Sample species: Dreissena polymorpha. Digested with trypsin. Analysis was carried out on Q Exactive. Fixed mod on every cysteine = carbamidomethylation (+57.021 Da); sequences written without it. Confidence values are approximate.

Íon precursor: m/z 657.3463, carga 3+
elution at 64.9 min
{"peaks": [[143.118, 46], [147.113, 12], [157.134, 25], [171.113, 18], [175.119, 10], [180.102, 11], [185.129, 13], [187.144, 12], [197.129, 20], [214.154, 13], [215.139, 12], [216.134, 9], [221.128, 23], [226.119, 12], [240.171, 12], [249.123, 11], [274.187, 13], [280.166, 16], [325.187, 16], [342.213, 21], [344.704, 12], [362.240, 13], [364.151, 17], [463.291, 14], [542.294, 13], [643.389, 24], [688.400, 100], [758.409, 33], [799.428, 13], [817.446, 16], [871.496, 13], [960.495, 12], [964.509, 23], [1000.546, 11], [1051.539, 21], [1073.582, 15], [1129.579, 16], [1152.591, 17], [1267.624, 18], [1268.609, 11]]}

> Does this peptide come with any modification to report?
Yes. Modification(s): carbamylation on K3.

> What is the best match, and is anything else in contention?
{"GLK(+43.01)LTFDTSFEPQTSKK": "90%"}

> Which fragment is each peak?
688.400 [y6]; 143.118 [a2]; 221.128 [int. TF-28]; 964.509 [y8]; 342.213 [b3]; 1051.539 [y9]; 197.129 [int. LT-18]; 1267.624 [y11]; 171.113 [b2]; 1152.591 [y10]; 364.151 [int. TFD]; 325.187 [b3-17]; 817.446 [y7]; 463.291 [y4]; 362.240 [y3]; 542.294 [int. PQTSK]; 799.428 [y7-18]; 226.119 [int. PQ]; 147.113 [y1]; 187.144 [int. LT-28]; 215.139 [int. LT]; 344.704 [y6(2+)]; 249.123 [int. TF]; 216.134 [int. SK]

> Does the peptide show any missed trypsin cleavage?
Missed sites: 1, after K16.